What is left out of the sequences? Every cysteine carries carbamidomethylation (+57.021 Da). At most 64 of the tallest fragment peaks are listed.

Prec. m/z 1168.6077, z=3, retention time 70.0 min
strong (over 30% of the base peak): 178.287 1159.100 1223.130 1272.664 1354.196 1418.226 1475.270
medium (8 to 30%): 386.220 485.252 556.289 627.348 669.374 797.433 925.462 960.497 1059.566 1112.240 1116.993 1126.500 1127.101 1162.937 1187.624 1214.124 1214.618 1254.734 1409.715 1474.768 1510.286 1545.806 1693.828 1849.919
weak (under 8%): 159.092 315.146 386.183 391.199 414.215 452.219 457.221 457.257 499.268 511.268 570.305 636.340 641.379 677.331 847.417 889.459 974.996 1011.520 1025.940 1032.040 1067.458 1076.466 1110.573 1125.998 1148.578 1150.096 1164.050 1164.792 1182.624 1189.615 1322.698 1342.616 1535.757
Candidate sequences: {"AVGWAALQYVQPGTIVGVGTGSTAAHFIDALGTM(ox)K": "near certain, 99%"}
Modified residues: oxidation on M34
Chemical formula: C158H247N41O47S
Monoisotopic mass: 3502.7919 Da
Mass error: +2.7 ppm
Backbone bonds with an ion: 17 of 34
Source protein: Ribose-5-phosphate isomerase A (rpiA, P0A7Z2)
Protein positions: 9-43
Precursor neutral mass: 3502.801 Da
Order not shown by the fragments: A1-W4, G13-I15, G17-V18, G19-T20, G21-A25, F27-D29, A30-L31, G32-K35
Interpreted peaks:
1159.100 y24++
1354.196 y27++
1272.664 y26++
1223.130 y25++
1418.226 y28++
1475.270 y29++ 13C
960.497 b9
1214.618 y25-NH3++
1059.566 b10
1187.624 b11
669.374 b7
797.433 b8
1510.286 y30++
1127.101 y24-CH4SO++
1162.937 precursor-NH3+++
1474.768 y29++
1693.828 y17
556.289 b6
485.252 b5
1409.715 y28-NH3++
1849.919 y19
925.462 y19++
1545.806 y31++
1214.124 y25-H2O++
386.220 a4
386.183 int. GWAA
636.340 y6
457.257 a5
641.379 a7
414.215 b4
1150.096 y24-H2O++
847.417 y17++
974.996 y20++
452.219 y4
315.146 int. GWA
159.092 Imm-W
1011.520 y9
1535.757 y15
1148.578 y10
391.199 int. QYV
1110.573 y23++

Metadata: The sample comes from Escherichia coli. Sample conditions: fraction: peptide SEC fraction 5. Peptides were produced with trypsin as the protease. Peptides were fragmented with HCD and the spectra were recorded on Orbitrap Fusion Lumos.